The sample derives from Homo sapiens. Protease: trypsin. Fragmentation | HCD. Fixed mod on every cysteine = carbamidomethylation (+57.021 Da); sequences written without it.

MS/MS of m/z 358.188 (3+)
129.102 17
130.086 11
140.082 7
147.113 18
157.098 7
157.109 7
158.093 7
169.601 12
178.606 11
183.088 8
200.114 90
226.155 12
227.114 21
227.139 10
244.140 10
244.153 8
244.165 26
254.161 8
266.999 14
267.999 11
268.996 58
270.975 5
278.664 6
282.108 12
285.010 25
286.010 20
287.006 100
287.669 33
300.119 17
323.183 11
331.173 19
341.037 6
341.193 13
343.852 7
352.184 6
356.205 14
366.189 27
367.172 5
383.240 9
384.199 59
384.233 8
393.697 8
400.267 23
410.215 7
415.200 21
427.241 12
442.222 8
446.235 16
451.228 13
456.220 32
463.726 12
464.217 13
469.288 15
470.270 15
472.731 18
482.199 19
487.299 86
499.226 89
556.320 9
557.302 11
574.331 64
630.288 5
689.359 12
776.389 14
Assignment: [Carbamyl]-RPSDSSRPK
Assignment confidence: secure, 99%
Mods: carbamylation on the N-terminus
Molecular formula: C42H73N17O16
Theoretical neutral mass: 1071.5421 Da
Explained intensity: 65%
Protein's organism: Homo sapiens
Residues whose order the peaks leave open: none
Peaks accounted for: y1-18 129.102; y1-17 130.086; b2-18(2+) 140.082; y1 147.113; b1 200.114; y2-18 226.155; y2-17 227.139; internal SR 244.140; y4(2+) 244.153; y2 244.165; internal RP 254.161; y5-18(2+) 278.664; internal PSD-18 282.108; y5(2+) 287.669; internal PSD 300.119; internal SRP-18 323.183; internal SSR 331.173; internal SRP 341.193; precursor-18(3+) 352.184; a3 356.205; b3-18 366.189; b3-17 367.172; y3-17 383.240; b3 384.199; y3 400.267; b7(2+) 415.200; b8(2+) 463.726; y4-18 469.288; y4-17 470.270; b4-17 482.199; y4 487.299; b4 499.226; y5-18 556.320; y5-17 557.302; y5 574.331; internal PSDSSR 630.288; y6 689.359; y7 776.389